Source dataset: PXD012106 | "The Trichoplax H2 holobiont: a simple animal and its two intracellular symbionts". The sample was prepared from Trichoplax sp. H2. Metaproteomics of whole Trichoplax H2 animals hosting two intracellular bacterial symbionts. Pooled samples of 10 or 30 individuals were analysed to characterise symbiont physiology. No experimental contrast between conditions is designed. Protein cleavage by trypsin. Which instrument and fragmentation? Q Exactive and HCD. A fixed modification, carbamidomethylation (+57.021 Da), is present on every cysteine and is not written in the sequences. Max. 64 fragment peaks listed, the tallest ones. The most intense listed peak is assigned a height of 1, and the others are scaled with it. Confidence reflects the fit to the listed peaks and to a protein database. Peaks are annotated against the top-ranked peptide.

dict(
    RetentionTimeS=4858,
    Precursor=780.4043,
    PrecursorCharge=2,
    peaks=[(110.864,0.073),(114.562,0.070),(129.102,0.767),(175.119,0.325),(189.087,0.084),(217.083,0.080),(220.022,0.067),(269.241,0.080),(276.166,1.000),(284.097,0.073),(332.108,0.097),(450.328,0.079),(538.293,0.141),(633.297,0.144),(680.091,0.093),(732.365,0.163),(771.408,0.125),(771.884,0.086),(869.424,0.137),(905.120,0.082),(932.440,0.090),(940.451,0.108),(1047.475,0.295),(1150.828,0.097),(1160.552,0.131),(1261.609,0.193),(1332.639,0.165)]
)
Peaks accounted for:
175.119: y1 +R
932.440: y8
1047.475: y9 +D
1160.552: y10 +L
1261.609: y11 +T
1332.639: y12 +A
771.408: prec-H2O++
771.884: prec-NH3++
Candidate: KVATLDNGLNTEER 90%
Modifications: none; Monoisotopic mass: 1558.7951 Da; Mass error: -0.7 ppm; Intensity explained: 29%; Bond coverage: 6 of 13; Source protein: 14-3-3 protein epsilon (TRIADDRAFT_63383, B3S6H3); Residues: 29-42; Precursor neutral mass: 1558.794 Da; Order not shown by the fragments: K1-V2, N7-E13